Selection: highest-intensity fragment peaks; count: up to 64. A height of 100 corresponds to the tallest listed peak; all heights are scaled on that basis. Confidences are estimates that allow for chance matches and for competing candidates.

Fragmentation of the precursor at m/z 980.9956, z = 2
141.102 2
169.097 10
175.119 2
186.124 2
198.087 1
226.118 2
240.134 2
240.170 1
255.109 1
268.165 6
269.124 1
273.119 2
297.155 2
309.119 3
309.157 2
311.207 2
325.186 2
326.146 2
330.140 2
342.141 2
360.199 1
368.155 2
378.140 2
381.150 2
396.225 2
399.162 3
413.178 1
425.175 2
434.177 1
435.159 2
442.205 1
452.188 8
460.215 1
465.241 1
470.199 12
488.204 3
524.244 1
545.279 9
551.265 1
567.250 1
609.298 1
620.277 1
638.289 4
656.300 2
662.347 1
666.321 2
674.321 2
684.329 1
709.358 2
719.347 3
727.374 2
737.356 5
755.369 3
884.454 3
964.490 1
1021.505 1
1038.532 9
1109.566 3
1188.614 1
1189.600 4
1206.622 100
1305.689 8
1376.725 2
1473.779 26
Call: GAGSGSAPAVPAGPPLEGGAGQR
Confidence: confident, 99%
Molecular formula: C82H133N27O29 | Monoisotopic mass: 1959.9763 Da | Matched intensity: 80% | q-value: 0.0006 | Order taken from the database: G1-S4, S6-A7, G13-P14, P15-L16, G18-A20, G21-Q22
Matched peaks:
mz,ion
141.102,internal-AP-CO
169.097,internal-AP
175.119,y1
226.118,internal-PAG
240.134,internal-APA
255.109,b4-H2O
268.165,internal-PAV
273.119,b4
325.186,internal-VPAG
330.140,b5
360.199,y3
399.162,b6-H2O
470.199,b7-H2O
545.279,y6
567.250,b8-H2O
638.289,b9-H2O
656.300,b9
674.321,y7
727.374,a10
737.356,b10-H2O
755.369,b10
884.454,y9
964.490,y10-NH3
1021.505,y11-NH3
1038.532,y11
1109.566,y12
1188.614,y13-H2O
1189.600,y13-NH3
1206.622,y13
1305.689,y14
1376.725,y15
1473.779,y16

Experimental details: Organisms in this study: Spodoptera frugiperda and Trichoplusia ni. Recorded for this sample: strain: Sf21; material: cells; extract: tryptic peptides, high pH reversed-phase prefractionated; method: MaxQuant Andromeda peak list, HCD FTMS. The protein sample was treated with trypsin for digestion. Fragments with a clear isotope pattern were recalculated as singly charged ions.